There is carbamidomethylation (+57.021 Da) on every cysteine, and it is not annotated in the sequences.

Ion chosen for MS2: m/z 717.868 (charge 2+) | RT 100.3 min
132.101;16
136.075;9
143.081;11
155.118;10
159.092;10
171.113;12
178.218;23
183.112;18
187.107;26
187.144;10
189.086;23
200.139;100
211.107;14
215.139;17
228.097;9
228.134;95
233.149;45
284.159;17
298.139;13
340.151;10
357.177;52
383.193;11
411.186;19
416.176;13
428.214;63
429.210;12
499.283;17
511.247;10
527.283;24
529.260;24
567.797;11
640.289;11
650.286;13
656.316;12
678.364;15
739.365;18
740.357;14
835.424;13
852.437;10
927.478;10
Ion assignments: 132.101 y1+ +I | 233.149 y2+ +T | 678.364 y7+ | 228.134 b2+ +NL | 357.177 b3+ +E | 428.214 b4+ +A | 527.283 b5+ +V | 656.316 b6+ +E | 927.478 b9+ +TLG | 215.139 y2-H2O+ | 211.107 b2-NH3+ | 340.151 b3-NH3+ | 411.186 b4-NH3+ | 739.365 b7-H2O+ | 852.437 b8-H2O+ | 200.139 a2+ | 499.283 a5+ | 171.113 internal-AV | 189.086 internal-ST
Peptide: NLEAVETLGSTSTI, probability 0.99
Modified residues: none | Elemental formula: C60H103N15O25 | Share of listed intensity explained: 66% | Backbone bonds with an ion: 9 of 13 | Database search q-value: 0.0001 | Observed mass: 1433.721 Da | Cleavage: one end was not made by the enzyme

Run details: Organism(s): Homo sapiens. Recorded for this sample: material: retinal pigment epithelium, organelle-enriched fraction; clinical group: early AMD (Minnesota Grading System stage 2). Peptides were generated by digestion with trypsin. Analysis was carried out on Orbitrap Fusion Lumos.